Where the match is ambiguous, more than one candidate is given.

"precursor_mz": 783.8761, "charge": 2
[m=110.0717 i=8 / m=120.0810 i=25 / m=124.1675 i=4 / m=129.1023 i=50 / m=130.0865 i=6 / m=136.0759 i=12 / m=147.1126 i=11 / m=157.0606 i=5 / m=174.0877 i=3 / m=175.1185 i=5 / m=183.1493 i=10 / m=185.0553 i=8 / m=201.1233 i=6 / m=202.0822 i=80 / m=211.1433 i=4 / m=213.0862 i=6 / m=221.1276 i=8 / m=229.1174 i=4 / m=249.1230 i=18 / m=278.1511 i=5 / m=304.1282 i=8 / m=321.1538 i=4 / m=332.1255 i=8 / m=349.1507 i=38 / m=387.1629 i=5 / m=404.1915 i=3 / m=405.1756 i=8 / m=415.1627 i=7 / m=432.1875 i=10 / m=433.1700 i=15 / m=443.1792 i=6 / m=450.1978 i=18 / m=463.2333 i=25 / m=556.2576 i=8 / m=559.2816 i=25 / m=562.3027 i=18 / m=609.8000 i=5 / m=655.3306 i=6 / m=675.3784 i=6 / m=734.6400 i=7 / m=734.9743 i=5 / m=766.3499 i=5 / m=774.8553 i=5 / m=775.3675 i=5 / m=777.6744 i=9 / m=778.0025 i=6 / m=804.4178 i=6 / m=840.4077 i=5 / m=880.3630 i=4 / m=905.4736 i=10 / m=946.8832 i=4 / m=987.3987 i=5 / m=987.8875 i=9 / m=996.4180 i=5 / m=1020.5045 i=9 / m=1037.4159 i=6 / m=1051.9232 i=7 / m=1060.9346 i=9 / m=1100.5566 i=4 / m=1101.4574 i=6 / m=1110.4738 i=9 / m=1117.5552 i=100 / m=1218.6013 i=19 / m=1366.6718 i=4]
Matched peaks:
147.1126 y_1 +K
278.1511 y_2 +M
463.2333 y_4 +GQ
562.3027 y_5 +V
675.3784 y_6 +I
905.4736 y_8 +TE
1020.5045 y_9 +D
1117.5552 y_10 +P
559.2816 y_10++
1218.6013 y_11 +T
609.8000 y_11++
202.0822 b_2 +SN
349.1507 b_3 +F
450.1978 b_4 +T
129.1023 y_1-H2O
130.0865 y_1-NH3
185.0553 b_2-NH3
332.1255 b_3-NH3
432.1875 b_4-H2O
433.1700 b_4-NH3
174.0877 a_2
321.1538 a_3
775.3675 precursor-NH3++
213.0862 internal-PD
221.1276 internal-FT-CO
249.1230 internal-FT
443.1792 internal-PDTE
556.2576 internal-PDTEI
655.3306 internal-PDTEIV
120.0810 Imm-F
Hits:
* SNFTPDTEIVGQMK: 99%
PTMs: none | Elemental formula: C67H107N17O24S | Monoisotopic mass: 1565.7396 Da | Protein match: SRP54-type proteins GTP-binding domain-containing protein (PSYICH_LOCUS11466, A0A9P0D5N0) | Precursor neutral mass: 1565.738 Da

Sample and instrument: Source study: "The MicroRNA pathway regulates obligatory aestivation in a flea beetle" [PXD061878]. Organism of origin: Psylliodes chrysocephalus. Sample conditions: material: whole body, adult females (pool of 4). Enzymatic digestion was performed using trypsin. Instrument: Q Exactive, HCD.